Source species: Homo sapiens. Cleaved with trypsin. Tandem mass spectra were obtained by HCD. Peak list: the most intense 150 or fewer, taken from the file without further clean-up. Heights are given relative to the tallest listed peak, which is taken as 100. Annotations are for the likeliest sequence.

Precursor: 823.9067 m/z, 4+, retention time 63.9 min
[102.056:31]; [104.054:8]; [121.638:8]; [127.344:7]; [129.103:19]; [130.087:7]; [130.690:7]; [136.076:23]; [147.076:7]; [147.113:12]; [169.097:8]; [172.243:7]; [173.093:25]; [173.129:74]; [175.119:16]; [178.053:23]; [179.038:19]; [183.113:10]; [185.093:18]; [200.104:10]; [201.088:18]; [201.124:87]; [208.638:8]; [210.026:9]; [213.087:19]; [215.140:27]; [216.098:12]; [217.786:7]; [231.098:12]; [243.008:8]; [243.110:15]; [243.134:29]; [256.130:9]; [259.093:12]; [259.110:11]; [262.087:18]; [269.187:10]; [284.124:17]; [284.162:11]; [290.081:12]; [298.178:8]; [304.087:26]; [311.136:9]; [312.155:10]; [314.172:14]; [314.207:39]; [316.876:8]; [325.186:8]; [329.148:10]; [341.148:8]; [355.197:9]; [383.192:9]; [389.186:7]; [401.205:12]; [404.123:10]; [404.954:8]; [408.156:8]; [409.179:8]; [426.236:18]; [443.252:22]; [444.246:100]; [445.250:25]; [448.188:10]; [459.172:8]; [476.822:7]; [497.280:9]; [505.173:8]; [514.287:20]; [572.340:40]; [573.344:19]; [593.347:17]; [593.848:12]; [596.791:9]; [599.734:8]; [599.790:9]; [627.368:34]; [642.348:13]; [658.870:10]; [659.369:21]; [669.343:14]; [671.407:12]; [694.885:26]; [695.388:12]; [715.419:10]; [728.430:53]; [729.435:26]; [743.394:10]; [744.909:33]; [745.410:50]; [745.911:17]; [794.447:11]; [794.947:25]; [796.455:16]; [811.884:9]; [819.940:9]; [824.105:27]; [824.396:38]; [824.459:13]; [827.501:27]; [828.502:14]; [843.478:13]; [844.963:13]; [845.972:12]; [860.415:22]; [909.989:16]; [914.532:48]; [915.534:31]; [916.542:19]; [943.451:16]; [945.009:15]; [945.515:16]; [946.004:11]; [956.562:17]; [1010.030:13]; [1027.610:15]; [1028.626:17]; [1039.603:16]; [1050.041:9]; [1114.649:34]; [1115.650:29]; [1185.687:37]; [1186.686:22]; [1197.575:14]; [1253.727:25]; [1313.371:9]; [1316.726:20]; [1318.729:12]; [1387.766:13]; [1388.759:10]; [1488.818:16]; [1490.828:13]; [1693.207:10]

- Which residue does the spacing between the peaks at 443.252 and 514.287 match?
  For a gap of 71.035, the match is alanine (A), with residue mass 71.037.

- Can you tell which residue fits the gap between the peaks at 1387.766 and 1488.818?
  Measured gap 101.052 versus residue mass 101.048: a match to threonine (T).

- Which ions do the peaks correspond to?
  147.113 is y1+ +K | 444.246 is y4+ +PAE | 572.340 is y5+ +K | 671.407 is y6+ +V | 728.430 is y7+ +G | 827.501 is y8+ +V | 914.532 is y9+ +S | 1027.610 is y10+ +L | 1114.649 is y11+ +S | 1185.687 is y12+ +A | 593.347 is y12++ | 1316.726 is y13+ +M | 658.870 is y13++ | 1387.766 is y14+ +A | 1488.818 is y15+ +T | 744.909 is y15++ | 794.447 is y16++ +V | 844.963 is y17++ +T | 945.009 is y19++ +AE | 201.124 is b2+ +SL | 314.207 is b3+ +I | 443.252 is b4+ +E | 514.287 is b5+ +A | 642.348 is b6+ +Q | 743.394 is b7+ +T | 129.103 is y1-H2O+ | 130.087 is y1-NH3+ | 426.236 is y4-H2O+ | 183.113 is b2-H2O+ | 173.129 is a2+ | 169.097 is PA internal | 173.093 is TA internal | 200.104 is AQ internal | 201.088 is EA internal | 213.087 is ET-H2O internal | 215.140 is IE-CO internal | 231.098 is ET internal | 243.134 is IE internal | 259.093 is EE internal | 262.087 is TC(cam) internal | 290.081 is C(cam)E internal | 311.136 is EAQ-H2O internal | 314.172 is IEA internal | 329.148 is EAQ internal | 401.205 is AETV internal | 404.123 is C(cam)EN internal | 459.172 is EEAE internal | 505.173 is TC(cam)EN internal | 102.056 is imm E | 104.054 is imm M | 445.250 is y4+ isotope | 573.344 is y5+ isotope | 593.848 is y12++ isotope | 729.435 is y7+ isotope | 745.410 is y15++ isotope | 745.911 is y15++ 2nd isotope | 828.502 is y8+ isotope | 915.534 is y9+ isotope | 916.542 is y9+ 2nd isotope | 945.515 is y19++ isotope | 1115.650 is y11+ isotope | 1186.686 is y12+ isotope | 1388.759 is y14+ isotope

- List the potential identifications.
  SLIEAQTC(cam)ENEEAETVTAMASLSVGVKPAEK (99%)